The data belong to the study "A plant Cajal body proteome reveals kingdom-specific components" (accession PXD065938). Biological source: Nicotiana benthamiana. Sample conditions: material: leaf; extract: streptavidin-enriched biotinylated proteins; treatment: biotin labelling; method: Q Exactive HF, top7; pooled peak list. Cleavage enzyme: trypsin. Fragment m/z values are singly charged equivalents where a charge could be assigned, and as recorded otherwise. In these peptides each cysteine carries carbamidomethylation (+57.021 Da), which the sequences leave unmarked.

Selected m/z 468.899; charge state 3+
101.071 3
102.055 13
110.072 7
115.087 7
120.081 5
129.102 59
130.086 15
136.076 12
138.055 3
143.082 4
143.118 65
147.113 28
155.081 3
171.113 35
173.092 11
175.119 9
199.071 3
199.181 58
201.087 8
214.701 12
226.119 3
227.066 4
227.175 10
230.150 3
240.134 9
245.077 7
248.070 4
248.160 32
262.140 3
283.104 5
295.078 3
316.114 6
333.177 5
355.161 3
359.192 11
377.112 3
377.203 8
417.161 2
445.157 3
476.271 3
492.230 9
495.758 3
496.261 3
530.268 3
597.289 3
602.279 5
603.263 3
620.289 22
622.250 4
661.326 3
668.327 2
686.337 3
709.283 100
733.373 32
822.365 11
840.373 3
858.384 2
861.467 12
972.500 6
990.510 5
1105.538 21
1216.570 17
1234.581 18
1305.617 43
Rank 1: VAEDEKIQDETK
Certainty: high
Modifications: none
Formula: C58H97N15O25
Theoretical neutral mass: 1403.6780 Da
Share of listed intensity explained: 62%
Cleavages seen: 11 of 11
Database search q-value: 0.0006
Neutral mass: 1403.675 Da
Stretches of unproven order: none
Labelled peaks:
101.071 3 Imm-Q
102.055 13 Imm-E
110.072 7 unassigned
115.087 7 unassigned
120.081 5 unassigned
129.102 59 y1-18
130.086 15 y1-17
136.076 12 unassigned
138.055 3 unassigned
143.082 4 unassigned
143.118 65 a2
147.113 28 y1
155.081 3 unassigned
171.113 35 b2
173.092 11 AE-28 internal
175.119 9 unassigned
199.071 3 unassigned
199.181 58 unassigned
201.087 8 AE internal
214.701 12 unassigned
226.119 3 unassigned
227.066 4 ED-18 internal
227.175 10 unassigned
230.150 3 y2-18
240.134 9 unassigned
245.077 7 ED internal
248.070 4 unassigned
248.160 32 y2
262.140 3 unassigned
283.104 5 unassigned
295.078 3 unassigned
316.114 6 AED internal
333.177 5 unassigned
355.161 3 unassigned
359.192 11 y3-18
377.112 3 unassigned
377.203 8 y3
417.161 2 unassigned
445.157 3 AEDE internal
476.271 3 unassigned
492.230 9 y4
495.758 3 y8(2+)
496.261 3 y8(2+)+i
530.268 3 unassigned
597.289 3 unassigned
602.279 5 y5-18
603.263 3 y5-17
620.289 22 y5
622.250 4 unassigned
661.326 3 unassigned
668.327 2 unassigned
686.337 3 unassigned
709.283 100 unassigned
733.373 32 y6
822.365 11 unassigned
840.373 3 unassigned
858.384 2 unassigned
861.467 12 y7
972.500 6 y8-18
990.510 5 y8
1105.538 21 y9
1216.570 17 y10-18
1234.581 18 y10
1305.617 43 y11